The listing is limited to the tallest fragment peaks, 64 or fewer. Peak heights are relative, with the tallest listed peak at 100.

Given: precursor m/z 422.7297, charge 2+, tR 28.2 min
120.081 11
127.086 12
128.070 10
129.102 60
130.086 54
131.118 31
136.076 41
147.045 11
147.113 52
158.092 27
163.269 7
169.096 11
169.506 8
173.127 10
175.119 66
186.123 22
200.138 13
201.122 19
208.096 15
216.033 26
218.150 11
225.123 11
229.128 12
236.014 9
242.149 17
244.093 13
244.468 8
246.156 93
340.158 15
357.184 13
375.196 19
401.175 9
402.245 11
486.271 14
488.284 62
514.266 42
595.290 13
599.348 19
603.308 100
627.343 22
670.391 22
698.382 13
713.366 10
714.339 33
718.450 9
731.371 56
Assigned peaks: 175.119 y1 +R; 246.156 y2 +A; 375.196 y3 +E; 488.284 y4 +L; 603.308 y5 +D; 731.371 y6 +Q; 242.149 b2 +IQ; 357.184 b3 +D; 158.092 y1-NH3; 229.128 y2-NH3; 713.366 y6-H2O; 714.339 y6-NH3; 225.123 b2-NH3; 244.093 int(QD)
Matches:
#1 IQDLEAR (near certain)
Modifications: none; Formula: C35H61N11O13; Calculated monoisotopic mass: 843.4450 Da; Precursor error: -0.2 ppm; Matched intensity: 46%; Cleavages seen: 6 of 6; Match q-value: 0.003; Organism: Aspergillus fumigatus; Precursor neutral mass: 843.445 Da; Order taken from the database: none

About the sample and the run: Organism(s): Aspergillus fumigatus CEA10. Sample conditions: strain: CEA10; extract: SDS buffer extract. The digestion used trypsin. The instrument was Q Exactive HF.